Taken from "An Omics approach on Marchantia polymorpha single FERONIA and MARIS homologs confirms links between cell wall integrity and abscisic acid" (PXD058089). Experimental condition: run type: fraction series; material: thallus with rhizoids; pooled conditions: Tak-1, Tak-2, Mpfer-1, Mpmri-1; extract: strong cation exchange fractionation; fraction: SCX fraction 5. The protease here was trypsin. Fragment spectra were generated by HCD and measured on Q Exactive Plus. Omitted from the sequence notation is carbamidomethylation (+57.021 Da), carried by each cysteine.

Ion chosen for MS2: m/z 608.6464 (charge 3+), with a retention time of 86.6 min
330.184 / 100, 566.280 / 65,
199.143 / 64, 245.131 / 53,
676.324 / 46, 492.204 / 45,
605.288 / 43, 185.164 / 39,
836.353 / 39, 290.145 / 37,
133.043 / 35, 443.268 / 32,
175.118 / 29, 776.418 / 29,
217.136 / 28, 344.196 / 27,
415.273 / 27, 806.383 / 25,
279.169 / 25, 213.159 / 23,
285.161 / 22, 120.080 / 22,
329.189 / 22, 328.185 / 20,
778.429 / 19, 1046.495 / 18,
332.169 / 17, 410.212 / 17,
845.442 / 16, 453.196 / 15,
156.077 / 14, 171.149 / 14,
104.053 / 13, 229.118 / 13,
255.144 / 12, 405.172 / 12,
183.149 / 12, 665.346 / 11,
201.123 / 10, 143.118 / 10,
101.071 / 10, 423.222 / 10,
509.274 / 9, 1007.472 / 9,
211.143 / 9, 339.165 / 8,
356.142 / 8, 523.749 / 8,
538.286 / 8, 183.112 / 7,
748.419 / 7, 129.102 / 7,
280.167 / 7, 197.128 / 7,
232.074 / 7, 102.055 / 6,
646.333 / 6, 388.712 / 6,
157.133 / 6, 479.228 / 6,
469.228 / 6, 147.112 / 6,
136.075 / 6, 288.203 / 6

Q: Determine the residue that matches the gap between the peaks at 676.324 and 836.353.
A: Subtraction gives 160.029, which matches the residue mass of cysteine (C) with carbamidomethylation (160.031).

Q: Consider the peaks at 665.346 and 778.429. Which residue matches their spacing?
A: It works out to 113.083, which fits leucine or isoleucine (L/I) (residue mass 113.084).

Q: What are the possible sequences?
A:
  VLPPEELPLCALSDDR | 99%

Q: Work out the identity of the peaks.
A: {"immonium E": 102.055, "immonium C(cam)": 133.043, "y1": 175.118, "a2": 185.164, "b2": 213.159, "y2": 290.145, "int. PEE": 356.142, "y3": 405.172, "int. PPEE": 453.196, "int. PEEL": 469.228, "y4": 492.204, "y9^2": 523.749, "int. PPEEL": 566.280, "y5": 605.288, "b6": 665.346, "y6": 676.324, "b7": 778.429, "y14^2": 806.383, "y7": 836.353, "y9": 1046.495}

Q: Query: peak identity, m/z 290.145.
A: The peak at m/z 290.145 belongs to y2, i.e. the last 2 residues (DR), charge 1+.

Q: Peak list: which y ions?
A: y1, y2, y3, y4, y5, y6, y7, y9 and y14.

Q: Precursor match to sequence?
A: theoretical_mz=608.6451; error=+2.1 ppm.